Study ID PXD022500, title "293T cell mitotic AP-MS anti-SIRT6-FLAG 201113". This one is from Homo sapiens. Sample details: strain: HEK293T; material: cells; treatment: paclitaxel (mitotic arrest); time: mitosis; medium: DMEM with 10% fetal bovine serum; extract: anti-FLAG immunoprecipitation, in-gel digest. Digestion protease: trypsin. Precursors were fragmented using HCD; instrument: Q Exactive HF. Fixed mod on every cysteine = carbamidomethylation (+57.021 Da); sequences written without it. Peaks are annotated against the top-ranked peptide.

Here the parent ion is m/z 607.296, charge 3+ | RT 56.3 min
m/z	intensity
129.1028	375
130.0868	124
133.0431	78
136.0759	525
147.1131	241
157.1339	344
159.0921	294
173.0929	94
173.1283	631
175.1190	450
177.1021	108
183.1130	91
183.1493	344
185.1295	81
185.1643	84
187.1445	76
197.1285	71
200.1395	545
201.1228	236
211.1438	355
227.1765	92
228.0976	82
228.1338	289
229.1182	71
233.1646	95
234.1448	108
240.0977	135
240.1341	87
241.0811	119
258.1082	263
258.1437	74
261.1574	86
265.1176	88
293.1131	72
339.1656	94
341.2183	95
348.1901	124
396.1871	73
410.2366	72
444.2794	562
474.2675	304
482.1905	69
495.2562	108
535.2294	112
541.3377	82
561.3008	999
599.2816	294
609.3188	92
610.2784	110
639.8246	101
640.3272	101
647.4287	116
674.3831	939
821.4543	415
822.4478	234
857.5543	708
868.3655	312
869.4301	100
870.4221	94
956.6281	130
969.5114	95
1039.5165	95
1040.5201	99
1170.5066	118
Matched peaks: y1 +R at 175.1190, y4 +GLE at 474.2675, y5 +S at 561.3008, y6 +L at 674.3831, y7 +F at 821.4543, b2 +AL at 185.1295, b3 +Y at 348.1901, a2 at 157.1339, int. LSG-H2O at 240.1341, int. LSG at 258.1437, imm(C(cam)) at 133.0431, imm(Y) at 136.0759
Candidate: ALYESCQFFLSGLER
P(correct): 99%
Other contenders: none close
Modifications: only the fixed ones
Monoisotopic mass: 1818.8611 Da
Taxon: Homo sapiens
Order taken from the database: A1-L2, E4-F8, G12-E14